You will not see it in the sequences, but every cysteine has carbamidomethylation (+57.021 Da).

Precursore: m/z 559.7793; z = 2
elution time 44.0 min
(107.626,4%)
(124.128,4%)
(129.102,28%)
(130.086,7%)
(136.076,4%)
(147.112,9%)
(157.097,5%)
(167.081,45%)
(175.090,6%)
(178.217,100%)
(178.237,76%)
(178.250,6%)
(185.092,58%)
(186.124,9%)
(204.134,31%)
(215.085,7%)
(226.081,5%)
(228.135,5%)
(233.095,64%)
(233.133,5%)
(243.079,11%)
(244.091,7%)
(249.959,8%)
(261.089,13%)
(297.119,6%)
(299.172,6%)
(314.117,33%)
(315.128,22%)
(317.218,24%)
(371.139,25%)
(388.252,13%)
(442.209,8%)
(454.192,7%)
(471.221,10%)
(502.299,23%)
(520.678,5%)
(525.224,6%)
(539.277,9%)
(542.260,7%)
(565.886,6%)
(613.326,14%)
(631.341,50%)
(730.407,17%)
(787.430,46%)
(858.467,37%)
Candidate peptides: {"EMAGVENALGK": 0.99}
PTMs: none
Molecular formula: C46H79N13O17S
Intensity explained: 57%
Backbone bonds with an ion: 9 of 10
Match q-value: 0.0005
Termini: one end was not made by the enzyme
Fragment matches: 129.102 y1-H2O+ | 130.086 y1-NH3+ | 147.112 y1+ | 157.097 internal-GV | 186.124 y2-H2O+ | 204.134 y2+ | 226.081 internal-EN-H2O | 228.135 internal-AGV | 233.095 a2+ | 243.079 b2-H2O+ | 244.091 internal-EN | 261.089 b2+ | 297.119 internal-ENA-H2O | 299.172 internal-NAL | 314.117 b3-H2O+ | 315.128 internal-ENA | 317.218 y3+ | 371.139 b4-H2O+ | 388.252 y4+ | 502.299 y5+ | 613.326 y6-H2O+ | 631.341 y6+ | 730.407 y7+ | 787.430 y8+ | 858.467 y9+

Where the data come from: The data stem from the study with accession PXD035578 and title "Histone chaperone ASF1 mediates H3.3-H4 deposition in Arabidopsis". Sample: Arabidopsis thaliana. Sample details: strain: Col-0; method: IP-MS, 140 min gradient, Orbitrap. Enzyme used for proteolysis: trypsin. Precursors were fragmented using HCD.